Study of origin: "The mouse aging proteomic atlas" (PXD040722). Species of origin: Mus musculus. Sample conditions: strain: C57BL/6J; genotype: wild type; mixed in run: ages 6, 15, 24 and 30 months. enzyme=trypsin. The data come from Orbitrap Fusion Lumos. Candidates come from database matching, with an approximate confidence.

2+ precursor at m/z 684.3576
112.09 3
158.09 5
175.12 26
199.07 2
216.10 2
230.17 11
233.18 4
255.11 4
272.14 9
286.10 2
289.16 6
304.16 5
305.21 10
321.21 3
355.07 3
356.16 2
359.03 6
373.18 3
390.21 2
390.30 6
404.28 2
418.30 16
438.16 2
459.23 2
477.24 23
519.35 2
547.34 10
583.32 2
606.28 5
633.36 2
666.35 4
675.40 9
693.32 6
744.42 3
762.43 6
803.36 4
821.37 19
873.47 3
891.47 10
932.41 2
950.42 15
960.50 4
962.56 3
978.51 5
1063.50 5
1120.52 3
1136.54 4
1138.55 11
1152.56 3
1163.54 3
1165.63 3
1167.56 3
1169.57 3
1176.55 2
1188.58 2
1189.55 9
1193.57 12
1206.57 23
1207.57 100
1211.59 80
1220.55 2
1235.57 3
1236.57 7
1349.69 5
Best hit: (tmtpro)-LEQSESTNR
Assignment confidence: almost certain, 99%
Modified residues: a TMTpro tag on the N-terminus | Elemental formula: C49[13C]7H95N15[15N]2O22 | Bonds covered: 8 of 8 | Protein: Outer dense fiber protein 2 (Odf2, A3KGV1) | Location: 783-791
Fragment annotation:
imm R-NH3: 112.09
y1-NH3: 158.09
y1: 175.12
y2-NH3: 272.14
y2: 289.16
intact tag: 305.21
y3-NH3: 373.18
y3: 390.21
a1: 390.30
b1: 418.30
y4-H2O: 459.23
y4: 477.24
a2: 519.35
b2: 547.34
y5: 606.28
b3: 675.40
y6: 693.32
b4-H2O: 744.42
b4: 762.43
y7-H2O: 803.36
y7: 821.37
b5-H2O: 873.47
b5: 891.47
y8-H2O: 932.41
y8: 950.42
b6-H2O: 960.50
b6: 978.51